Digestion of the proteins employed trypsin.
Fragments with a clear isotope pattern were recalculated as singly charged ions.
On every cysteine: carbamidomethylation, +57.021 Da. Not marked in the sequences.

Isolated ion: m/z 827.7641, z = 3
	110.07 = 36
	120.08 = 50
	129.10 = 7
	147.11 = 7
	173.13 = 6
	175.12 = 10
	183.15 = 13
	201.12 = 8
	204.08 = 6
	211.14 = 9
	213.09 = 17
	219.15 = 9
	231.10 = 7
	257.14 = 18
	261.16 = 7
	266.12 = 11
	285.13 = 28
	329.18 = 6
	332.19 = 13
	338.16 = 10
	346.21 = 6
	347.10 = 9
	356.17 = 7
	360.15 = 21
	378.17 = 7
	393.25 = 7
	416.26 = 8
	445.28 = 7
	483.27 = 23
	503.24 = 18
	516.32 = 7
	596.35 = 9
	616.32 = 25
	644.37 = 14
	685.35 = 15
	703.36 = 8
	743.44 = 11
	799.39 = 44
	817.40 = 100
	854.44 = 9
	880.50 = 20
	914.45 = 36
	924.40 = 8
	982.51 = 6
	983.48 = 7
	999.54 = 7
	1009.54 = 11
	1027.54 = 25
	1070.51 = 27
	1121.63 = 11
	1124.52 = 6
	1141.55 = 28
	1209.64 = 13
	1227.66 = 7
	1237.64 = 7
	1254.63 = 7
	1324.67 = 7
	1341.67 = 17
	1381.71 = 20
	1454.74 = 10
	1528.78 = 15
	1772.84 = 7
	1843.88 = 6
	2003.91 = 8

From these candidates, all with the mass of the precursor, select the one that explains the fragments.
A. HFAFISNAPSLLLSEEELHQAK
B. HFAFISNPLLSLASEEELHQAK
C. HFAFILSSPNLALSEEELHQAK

B, that is, HFAFISNPLLSLASEEELHQAK. Count the b and y ions that match: 13 for A, 20 for B and 13 for C.

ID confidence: very strong, 99%
Peak labels: 817.40 is b7; 120.08 is immonium F; 799.39 is b7-H2O; 914.45 is b8; 110.07 is immonium H; 285.13 is b2; 1141.55 is y10; 1070.51 is y9; 1027.54 is b9; 616.32 is b5; 483.27 is y4; 257.14 is a2; 503.24 is b4; 1341.67 is y12; 685.35 is b6-H2O; 183.15 is int(PL-CO); 1209.64 is b11-H2O; 266.12 is int(HQ); 338.16 is b3-H2O; 1454.74 is y13; 854.44 is y7; 211.14 is int(PL); 596.35 is y5; 703.36 is b6; 201.12 is y2-NH3; 983.48 is y8; 129.10 is y1-H2O; 147.11 is y1; 1227.66 is b11; 1254.63 is y11; 999.54 is a9; 356.17 is b3; 1124.52 is y10-NH3; 346.21 is y3; 329.18 is y3-NH3